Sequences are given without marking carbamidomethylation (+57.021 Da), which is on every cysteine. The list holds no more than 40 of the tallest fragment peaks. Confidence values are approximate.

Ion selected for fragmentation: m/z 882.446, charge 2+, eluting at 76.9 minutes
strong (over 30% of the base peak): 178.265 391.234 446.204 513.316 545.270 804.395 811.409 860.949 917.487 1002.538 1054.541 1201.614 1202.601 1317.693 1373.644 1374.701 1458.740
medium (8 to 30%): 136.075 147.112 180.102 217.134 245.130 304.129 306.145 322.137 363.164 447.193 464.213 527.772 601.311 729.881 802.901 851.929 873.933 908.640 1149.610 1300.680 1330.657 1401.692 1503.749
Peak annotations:
ion	m/z
y(1)	147.112
y(3)	391.234
y(7)	804.395
y(8)	917.487
y(9)	1054.541
y(9)²⁺	527.772
y(10)	1201.614
y(10)²⁺	601.311
y(11)	1300.680
y(13)	1458.740
y(13)²⁺	729.881
y(14)²⁺	811.409
b(2)	306.145
b(3)	363.164
b(4)	464.213
b(10)	1202.601
b(12)	1373.644
y(14)-NH3²⁺	802.901
b(4)-H2O	446.204
b(5)-H2O	545.270
p-NH3²⁺	873.933
PF-CO internal	217.134
PF internal	245.130
YGT-H2O internal	304.129
YGT internal	322.137
imm(Y)	136.075
Ranking:
1. [Carbamyl]-VYGTVFHINQGNPFK [0.90]
Chemical formula: C82H118N22O22 | Calculated monoisotopic mass: 1762.8791 Da | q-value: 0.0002 | Protein match: Glycine N-acyltransferase-like protein Keg1 (Keg1, Q9DCY0) | Protein's organism: Mus musculus

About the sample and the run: Organism of origin: Mus musculus. Experimental condition: material: kidney; time: adult; extract: 80S ribosome (monosome) proteins. The sample was digested using trypsin. Recorded with HCD fragmentation (instrument: Orbitrap Fusion Lumos).